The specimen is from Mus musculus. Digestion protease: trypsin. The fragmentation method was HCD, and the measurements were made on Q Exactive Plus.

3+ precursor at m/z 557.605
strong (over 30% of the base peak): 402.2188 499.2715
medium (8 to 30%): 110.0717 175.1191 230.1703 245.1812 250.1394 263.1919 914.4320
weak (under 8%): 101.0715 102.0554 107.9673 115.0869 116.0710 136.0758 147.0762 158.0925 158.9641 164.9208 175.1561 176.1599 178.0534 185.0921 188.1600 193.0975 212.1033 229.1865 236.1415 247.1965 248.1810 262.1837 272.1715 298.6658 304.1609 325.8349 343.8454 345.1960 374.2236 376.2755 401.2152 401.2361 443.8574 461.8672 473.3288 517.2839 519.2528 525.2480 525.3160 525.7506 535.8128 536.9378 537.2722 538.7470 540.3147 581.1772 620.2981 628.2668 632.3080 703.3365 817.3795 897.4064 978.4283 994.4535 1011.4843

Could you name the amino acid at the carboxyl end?
Residue: arginine (R).

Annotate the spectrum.
175.1191  y1
304.1609  y2
519.2528  y4
620.2981  y5
978.4283  y8
345.1960  b1
402.2188  b2
499.2715  b3
158.0925  y1-NH3
703.3365  y6-CH4SO
817.3795  y7-CH4SO
914.4320  y8-CH4SO
1011.4843  y9-CH4SO
374.2236  a2
212.1033  int(PN)
102.0554  immonium E
230.1703  tag ion

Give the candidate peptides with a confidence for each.
- [+229.1629]-N[+0.9840]GPPPPNM[+15.9949]TTNER (confidence 98%)

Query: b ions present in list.
b1, b2 and b3.

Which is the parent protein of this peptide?
Friend leukemia integration 1 transcription factor (Fli1, P26323), residues 110 to 122.

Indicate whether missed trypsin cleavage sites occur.
No site was missed.

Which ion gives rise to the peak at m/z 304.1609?
The ion observed at m/z 304.1609 is y2. It represents the last 2 residues (ER), charge 1+.